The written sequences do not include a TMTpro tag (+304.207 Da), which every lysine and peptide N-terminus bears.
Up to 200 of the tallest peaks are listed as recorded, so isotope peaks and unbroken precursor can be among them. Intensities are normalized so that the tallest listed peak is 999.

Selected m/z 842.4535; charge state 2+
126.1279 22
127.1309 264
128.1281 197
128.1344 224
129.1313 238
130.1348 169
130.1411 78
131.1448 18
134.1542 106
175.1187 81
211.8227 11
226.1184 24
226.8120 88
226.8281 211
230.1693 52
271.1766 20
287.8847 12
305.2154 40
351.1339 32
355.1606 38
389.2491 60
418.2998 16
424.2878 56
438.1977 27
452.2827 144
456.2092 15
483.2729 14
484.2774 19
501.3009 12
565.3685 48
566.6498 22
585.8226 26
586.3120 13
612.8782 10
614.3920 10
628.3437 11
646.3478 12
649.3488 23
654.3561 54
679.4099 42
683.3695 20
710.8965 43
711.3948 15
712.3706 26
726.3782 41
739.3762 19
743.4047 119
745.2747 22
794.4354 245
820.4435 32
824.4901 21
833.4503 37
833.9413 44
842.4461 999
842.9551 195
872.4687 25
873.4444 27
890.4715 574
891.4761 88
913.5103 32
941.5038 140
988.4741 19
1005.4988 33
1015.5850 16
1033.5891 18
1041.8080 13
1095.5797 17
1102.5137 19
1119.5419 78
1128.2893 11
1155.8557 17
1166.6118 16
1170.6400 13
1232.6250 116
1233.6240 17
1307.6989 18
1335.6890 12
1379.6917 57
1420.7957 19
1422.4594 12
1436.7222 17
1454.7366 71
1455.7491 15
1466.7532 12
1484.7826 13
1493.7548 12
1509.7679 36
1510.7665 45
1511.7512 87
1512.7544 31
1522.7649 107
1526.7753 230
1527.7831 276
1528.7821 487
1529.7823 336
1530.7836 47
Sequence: FLNDFPGAETIR (prob. 0.99)
Modifications: only the fixed ones
Molecular formula: C71[13C]7H119N17[15N]2O22
Calculated monoisotopic mass: 1682.8953 Da
Neutral mass: 1682.892 Da
Residues the ladder does not order: T10-I11
Peak assignments: 175.1187 is y1, 389.2491 is y3, 646.3478 is y6, 743.4047 is y7, 890.4715 is y8, 1005.4988 is y9, 1119.5419 is y10, 1232.6250 is y11, 452.2827 is b1, 565.3685 is b2, 679.4099 is b3, 794.4354 is b4, 941.5038 is b5, 1095.5797 is b7, 1166.6118 is b8, 271.1766 is y2-NH3, 628.3437 is y6-H2O, 726.3782 is y7-NH3, 872.4687 is y8-H2O, 873.4444 is y8-NH3, 988.4741 is y9-NH3, 1102.5137 is y10-NH3, 424.2878 is a1, 913.5103 is a5, 833.4503 is precursor-H2O 2+, 833.9413 is precursor-NH3 2+, 226.1184 is internal PGA, 355.1606 is internal PGAE, 456.2092 is internal PGAET, 305.2154 is tag ion, 126.1279 is reporter, 127.1309 is reporter, 128.1281 is reporter, 128.1344 is reporter, 129.1313 is reporter, 130.1348 is reporter, 130.1411 is reporter, 131.1448 is reporter, 134.1542 is reporter, 891.4761 is y8 isotope, 1233.6240 is y11 isotope

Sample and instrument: enzyme=trypsin. For these measurements the instrument was Orbitrap Fusion Lumos.